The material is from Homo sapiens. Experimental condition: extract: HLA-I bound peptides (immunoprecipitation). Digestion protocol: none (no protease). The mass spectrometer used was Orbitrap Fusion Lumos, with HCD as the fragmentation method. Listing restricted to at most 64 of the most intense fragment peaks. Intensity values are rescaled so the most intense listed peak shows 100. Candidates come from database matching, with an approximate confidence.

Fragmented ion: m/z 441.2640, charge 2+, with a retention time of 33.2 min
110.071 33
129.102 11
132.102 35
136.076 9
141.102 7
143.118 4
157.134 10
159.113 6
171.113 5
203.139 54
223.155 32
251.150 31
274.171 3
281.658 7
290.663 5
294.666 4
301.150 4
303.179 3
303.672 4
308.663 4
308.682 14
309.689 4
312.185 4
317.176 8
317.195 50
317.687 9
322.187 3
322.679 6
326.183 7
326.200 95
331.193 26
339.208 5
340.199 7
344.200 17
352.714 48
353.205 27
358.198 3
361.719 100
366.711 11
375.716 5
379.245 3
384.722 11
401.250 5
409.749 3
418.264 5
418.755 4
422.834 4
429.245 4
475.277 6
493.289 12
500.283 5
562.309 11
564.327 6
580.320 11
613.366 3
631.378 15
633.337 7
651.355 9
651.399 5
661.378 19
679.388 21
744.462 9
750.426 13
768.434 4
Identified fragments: 132.102 = y1 +L, 203.139 = y2 +A, 631.378 = y6, 744.462 = y7 +I, 251.150 = b2 +HI, 379.245 = b3 +K, 493.289 = b4 +N, 580.320 = b5 +S, 290.663 = b5++, 679.388 = b6 +V, 340.199 = b6++, 750.426 = b7 +A, 375.716 = b7++, 613.366 = y6-H2O, 475.277 = b4-H2O, 562.309 = b5-H2O, 281.658 = b5-H2O++, 661.378 = b6-H2O, 331.193 = b6-H2O++, 366.711 = b7-H2O++, 223.155 = a2, 143.118 = int(VA-CO), 171.113 = int(VA), 301.150 = int(NSV), 429.245 = int(KNSV), 110.071 = immonium H
Candidate sequences:
- HIKNSVAL 99%
Molecular formula: C39H68N12O11; Calculated monoisotopic mass: 880.5131 Da; Precursor mass error: +0.4 ppm; Cleavages seen: 7 of 7; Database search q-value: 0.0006; From protein: Adhesion G protein-coupled receptor A2 (ADGRA2, Q96PE1); Protein positions: 609-616